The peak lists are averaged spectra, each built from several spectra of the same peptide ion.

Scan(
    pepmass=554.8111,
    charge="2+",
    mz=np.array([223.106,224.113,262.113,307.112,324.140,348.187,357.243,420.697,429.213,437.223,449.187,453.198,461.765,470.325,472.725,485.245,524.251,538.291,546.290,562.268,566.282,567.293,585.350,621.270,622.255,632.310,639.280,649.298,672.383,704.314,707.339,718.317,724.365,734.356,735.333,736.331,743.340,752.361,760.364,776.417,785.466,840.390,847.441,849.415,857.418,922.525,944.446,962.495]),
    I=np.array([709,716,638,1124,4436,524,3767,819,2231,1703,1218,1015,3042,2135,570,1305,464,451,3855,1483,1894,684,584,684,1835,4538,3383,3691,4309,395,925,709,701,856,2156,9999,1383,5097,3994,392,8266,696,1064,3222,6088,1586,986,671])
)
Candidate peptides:
1. WHISDIPLK - 99%
Modifications: none
Bond coverage: 8 of 8
Order not shown by the fragments: none
Identified fragments:
mz,ion
357.24,y3
470.33,y4
585.35,y5
672.38,y6
785.47,y7
922.53,y8
461.77,y8²⁺
324.14,b2
437.22,b3
524.25,b4
639.28,b5
752.36,b6
849.42,b7
962.50,b8
621.27,b5-H2O
734.36,b6-H2O
724.37,a6
546.29,parent-NH3²⁺
453.20,int. HISD

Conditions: Taxonomy: Zea mays. Frag. method: CID.